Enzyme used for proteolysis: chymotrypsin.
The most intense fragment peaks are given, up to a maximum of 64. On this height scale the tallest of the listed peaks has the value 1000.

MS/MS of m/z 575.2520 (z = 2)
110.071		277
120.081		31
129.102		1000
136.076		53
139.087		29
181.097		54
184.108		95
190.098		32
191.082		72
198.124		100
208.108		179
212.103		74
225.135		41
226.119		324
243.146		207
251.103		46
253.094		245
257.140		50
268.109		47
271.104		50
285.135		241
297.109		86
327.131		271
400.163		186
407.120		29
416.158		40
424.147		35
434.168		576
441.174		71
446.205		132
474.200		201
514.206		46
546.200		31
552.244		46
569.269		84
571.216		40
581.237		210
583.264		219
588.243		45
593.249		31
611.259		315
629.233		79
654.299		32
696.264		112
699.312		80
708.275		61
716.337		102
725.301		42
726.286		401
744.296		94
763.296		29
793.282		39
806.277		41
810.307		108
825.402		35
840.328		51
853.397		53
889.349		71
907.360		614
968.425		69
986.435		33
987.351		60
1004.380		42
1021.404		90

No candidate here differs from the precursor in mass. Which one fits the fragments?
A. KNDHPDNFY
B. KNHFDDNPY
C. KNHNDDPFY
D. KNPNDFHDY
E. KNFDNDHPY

D, which is KNPNDFHDY.

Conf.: 99%
Peak labels: y2 297.109, y3 434.168, y4 581.237, y5 696.264, y6 810.307, y7 907.360, y8 1021.404, b2 243.146, b5 569.269, b5^2+ 285.135, b6 716.337, b7 853.397, b8 968.425, y3-18 416.158, y6-17 793.282, y7-18 889.349, y8-17 1004.380, b2-18 225.135, b2-17 226.119, b5-17 552.244, b6-17 699.312, a7 825.402, NP-28 internal 184.108, NP internal 212.103, HD internal 253.094, PND internal 327.131, DFH internal 400.163, NPND internal 441.174, PNDF internal 474.200, NDFH internal 514.206, PNDFH internal 611.259, PNDFHD internal 726.286, imm H 110.071, imm F 120.081, imm Y 136.076